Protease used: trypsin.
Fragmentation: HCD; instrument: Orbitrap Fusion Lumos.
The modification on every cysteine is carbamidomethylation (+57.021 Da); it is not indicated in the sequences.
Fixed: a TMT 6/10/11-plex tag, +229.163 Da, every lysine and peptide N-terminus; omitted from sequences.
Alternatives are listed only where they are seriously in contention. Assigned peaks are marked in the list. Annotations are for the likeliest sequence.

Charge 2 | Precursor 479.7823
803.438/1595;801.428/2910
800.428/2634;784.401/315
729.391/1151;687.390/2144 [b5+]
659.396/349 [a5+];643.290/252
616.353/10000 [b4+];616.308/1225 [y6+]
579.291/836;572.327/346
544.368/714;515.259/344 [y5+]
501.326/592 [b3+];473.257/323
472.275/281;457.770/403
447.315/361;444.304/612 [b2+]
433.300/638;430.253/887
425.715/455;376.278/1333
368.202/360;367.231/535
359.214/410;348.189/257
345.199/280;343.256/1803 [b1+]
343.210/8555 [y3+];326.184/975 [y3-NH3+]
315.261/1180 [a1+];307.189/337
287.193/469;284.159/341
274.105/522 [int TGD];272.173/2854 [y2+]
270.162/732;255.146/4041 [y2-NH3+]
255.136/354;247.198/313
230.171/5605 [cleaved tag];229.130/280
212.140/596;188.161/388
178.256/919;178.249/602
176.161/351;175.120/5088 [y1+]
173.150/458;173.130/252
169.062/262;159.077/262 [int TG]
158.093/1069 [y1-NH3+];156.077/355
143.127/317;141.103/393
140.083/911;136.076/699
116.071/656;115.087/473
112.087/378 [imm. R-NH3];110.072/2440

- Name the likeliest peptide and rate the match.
  LTGDAPR, secure, 99%

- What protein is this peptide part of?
  Radical SAM core domain-containing protein (Dhaf_1335, B8G273), residues 277 to 283.

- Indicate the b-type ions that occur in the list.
  b1, b2, b3, b4 and b5.